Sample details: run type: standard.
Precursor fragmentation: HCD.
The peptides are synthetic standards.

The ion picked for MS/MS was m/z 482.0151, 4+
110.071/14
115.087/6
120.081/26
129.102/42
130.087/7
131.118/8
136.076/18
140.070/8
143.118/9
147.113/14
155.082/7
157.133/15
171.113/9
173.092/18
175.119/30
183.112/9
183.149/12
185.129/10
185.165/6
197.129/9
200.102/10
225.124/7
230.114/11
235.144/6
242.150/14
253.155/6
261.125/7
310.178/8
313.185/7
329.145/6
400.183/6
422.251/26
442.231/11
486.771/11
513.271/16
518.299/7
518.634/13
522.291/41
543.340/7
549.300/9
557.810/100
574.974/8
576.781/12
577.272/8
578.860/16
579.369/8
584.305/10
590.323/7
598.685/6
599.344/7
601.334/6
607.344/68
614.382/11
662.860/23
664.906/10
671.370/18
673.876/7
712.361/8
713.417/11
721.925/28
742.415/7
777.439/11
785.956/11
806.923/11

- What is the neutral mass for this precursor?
  A neutral mass of 1924.031 Da follows from (m/z − 1.00728) × 4.

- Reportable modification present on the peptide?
  The answer is no.

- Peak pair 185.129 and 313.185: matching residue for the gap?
  The residue mass of glutamine (Q) is 128.059, which matches the gap of 128.056.

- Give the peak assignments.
  557.810 [y9^2], 607.344 [y10^2], 522.291 [y8^2], 175.119 [y1], 422.251 [y6^2], 662.860 [y11-NH3^2], 671.370 [y11^2], 136.076 [imm(Y)], 513.271 [b5], 157.133 [a2], 242.150 [internal VAA], 110.071 [imm(H)], 806.923 [y14^2], 442.231 [b4], 486.771 [y7^2], 200.102 [internal AQ], 185.129 [b2], 584.305 [b6], 143.118 [internal VA-CO], 549.300 [y9-NH3^2], 171.113 [internal VA], 712.361 [b7], 313.185 [b3], 742.415 [y13^2], 400.183 [internal AQEA], 329.145 [internal AQE]

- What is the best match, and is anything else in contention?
  * LAQEAAQVAAEYRLVHR (confident, 99%)